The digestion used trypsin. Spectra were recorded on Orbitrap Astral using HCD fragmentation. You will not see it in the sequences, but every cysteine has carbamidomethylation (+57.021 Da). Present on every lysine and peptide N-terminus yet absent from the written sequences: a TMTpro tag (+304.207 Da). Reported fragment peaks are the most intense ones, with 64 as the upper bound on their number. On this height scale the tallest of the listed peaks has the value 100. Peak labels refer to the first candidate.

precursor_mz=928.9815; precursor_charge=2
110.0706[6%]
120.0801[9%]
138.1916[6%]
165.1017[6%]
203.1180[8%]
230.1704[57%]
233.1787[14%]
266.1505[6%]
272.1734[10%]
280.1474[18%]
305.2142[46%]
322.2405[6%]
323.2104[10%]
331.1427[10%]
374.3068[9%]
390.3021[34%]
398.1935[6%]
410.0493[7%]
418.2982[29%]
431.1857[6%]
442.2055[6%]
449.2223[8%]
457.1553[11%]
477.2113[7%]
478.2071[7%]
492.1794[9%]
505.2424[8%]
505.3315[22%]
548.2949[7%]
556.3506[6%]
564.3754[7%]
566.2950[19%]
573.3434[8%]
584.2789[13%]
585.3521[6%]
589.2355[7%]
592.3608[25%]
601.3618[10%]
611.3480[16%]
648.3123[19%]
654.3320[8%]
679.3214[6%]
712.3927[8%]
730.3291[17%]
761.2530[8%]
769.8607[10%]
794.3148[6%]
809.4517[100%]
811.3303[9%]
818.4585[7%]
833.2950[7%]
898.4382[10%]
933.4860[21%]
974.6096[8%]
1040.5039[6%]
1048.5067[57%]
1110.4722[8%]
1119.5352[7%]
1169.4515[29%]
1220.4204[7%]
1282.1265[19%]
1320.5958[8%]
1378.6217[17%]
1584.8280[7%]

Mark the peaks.
809.4517  y4
1048.5067  b7
305.2142  cleaved tag
390.3021  a1
418.2982  b1
592.3608  b3
505.3315  b2
933.4860  b6
611.3480  y2
457.1553  internal-PEDD
712.3927  y3
564.3754  a3
818.4585  b5

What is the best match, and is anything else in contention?
1. LSSPEDDPTCK, 99%

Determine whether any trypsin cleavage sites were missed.
None were missed.

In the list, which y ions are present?
y2, y3 and y4.

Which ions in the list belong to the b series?
b1, b2, b3, b5, b6 and b7.

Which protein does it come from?
Dipeptidyl peptidase 8 (DPP8, Q6V1X1), residues 602 to 612.